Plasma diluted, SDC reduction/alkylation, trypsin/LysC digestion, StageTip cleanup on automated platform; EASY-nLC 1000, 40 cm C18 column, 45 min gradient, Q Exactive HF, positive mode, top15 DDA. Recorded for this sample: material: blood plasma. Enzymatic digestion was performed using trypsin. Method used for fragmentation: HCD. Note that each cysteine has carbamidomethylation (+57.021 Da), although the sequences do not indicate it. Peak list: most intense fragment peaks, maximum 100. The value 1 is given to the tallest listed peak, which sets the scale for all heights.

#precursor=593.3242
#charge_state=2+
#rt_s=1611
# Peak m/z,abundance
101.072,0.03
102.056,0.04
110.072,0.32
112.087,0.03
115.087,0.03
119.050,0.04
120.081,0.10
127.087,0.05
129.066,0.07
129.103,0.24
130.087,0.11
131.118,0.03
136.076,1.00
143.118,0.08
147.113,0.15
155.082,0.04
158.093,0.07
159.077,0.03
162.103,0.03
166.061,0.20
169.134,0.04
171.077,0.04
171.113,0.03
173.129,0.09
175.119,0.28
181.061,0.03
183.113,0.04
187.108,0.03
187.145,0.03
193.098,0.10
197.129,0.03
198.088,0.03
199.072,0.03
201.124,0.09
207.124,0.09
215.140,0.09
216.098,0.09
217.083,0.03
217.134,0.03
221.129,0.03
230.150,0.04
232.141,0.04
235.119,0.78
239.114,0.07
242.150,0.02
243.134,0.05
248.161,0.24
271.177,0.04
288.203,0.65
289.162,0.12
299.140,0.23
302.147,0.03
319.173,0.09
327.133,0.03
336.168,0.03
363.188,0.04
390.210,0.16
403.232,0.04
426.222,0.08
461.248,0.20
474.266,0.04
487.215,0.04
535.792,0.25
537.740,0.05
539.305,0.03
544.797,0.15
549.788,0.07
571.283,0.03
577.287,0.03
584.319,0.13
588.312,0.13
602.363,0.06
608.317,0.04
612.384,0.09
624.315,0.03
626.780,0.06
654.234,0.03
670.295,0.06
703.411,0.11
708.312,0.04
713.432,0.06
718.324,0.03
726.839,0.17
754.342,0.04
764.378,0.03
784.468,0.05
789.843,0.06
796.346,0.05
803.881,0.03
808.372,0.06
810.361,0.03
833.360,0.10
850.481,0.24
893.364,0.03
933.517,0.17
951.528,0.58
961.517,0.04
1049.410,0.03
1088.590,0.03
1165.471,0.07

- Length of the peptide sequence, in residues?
  Its length is 11 residues.

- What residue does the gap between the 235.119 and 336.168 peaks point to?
  They sit 101.049 apart, and that matches threonine (T) (residue mass 101.048).

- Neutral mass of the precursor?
  Neutral mass: 1184.634 Da; formula: (m/z − 1.00728) × 2.

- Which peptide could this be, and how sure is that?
  PHTFTGLSGLR
Confidence: high

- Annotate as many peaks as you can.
  175.119 y1 +R
288.203 y2 +L
602.363 y6
703.411 y7 +T
850.481 y8 +F
951.528 y9 +T
1088.590 y10 +H
544.797 y10 2+
235.119 b2 +PH
336.168 b3 +T
158.093 y1-NH3
271.177 y2-NH3
933.517 y9-H2O
535.792 y10-H2O 2+
207.124 a2
584.319 precursor-H2O 2+
143.118 int(GL-CO)
159.077 int(TG)
171.113 int(GL)
173.129 int(LS-CO)
183.113 int(LS-H2O)
201.124 int(LS)
239.114 int(HT)
110.072 immonium H
112.087 immonium R-NH3
120.081 immonium F

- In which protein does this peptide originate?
  Insulin-like growth factor-binding protein complex acid labile subunit (IGFALS, P35858), residues 403 to 413.

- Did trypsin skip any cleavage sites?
  There are none.

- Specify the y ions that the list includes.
  y1, y2, y6, y7, y8, y9 and y10.

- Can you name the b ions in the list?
  b2 and b3.